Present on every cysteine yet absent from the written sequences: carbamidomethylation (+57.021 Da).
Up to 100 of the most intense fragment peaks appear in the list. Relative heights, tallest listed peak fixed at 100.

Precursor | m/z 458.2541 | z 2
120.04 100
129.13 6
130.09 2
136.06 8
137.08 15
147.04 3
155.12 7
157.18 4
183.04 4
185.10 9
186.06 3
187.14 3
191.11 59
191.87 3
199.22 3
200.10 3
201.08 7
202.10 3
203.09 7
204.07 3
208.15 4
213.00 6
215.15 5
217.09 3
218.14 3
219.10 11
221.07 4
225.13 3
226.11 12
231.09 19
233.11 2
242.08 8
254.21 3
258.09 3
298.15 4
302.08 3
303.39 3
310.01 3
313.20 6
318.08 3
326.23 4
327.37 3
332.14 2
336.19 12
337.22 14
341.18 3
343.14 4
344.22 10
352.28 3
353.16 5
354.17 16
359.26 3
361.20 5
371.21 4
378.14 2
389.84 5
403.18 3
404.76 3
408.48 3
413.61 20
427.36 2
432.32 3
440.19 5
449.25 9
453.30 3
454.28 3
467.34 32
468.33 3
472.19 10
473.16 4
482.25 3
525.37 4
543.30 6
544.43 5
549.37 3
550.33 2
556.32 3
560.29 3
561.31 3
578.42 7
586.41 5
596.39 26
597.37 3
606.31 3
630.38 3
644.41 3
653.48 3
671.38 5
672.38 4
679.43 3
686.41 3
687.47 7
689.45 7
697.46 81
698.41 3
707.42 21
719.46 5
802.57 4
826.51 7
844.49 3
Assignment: AFTELQAK[+8.0142]
Confidence: confident, 99%
Modified residues: a heavy SILAC label on K8 | Theoretical neutral mass: 914.4953 Da | Mass error: -1.8 ppm | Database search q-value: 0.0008 | Protein: Prefoldin subunit 1 (PFDN1, O60925) | Protein positions: 12-19 | Taxon: Homo sapiens | Residues whose order the peaks leave open: none
Fragment annotation: 155.12: y1, 226.11: y2, 354.17: y3, 467.34: y4, 596.39: y5, 697.46: y6, 844.49: y7, 219.10: b2, 137.08: y1-H2O, 208.15: y2-H2O, 336.19: y3-H2O, 337.22: y3-NH3, 578.42: y5-H2O, 679.43: y6-H2O, 826.51: y7-H2O, 191.11: a2, 120.04: immonium F, 468.33: y4 13C, 597.37: y5 13C, 698.41: y6 13C

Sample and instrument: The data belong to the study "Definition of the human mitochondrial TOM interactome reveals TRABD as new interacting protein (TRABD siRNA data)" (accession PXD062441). Sample organism: Homo sapiens. Peptides were generated by digestion with trypsin. The instrument in this experiment was Orbitrap Ascend; ions were fragmented by HCD. Low-resolution MS/MS; allow 0.5 m/z on fragment masses.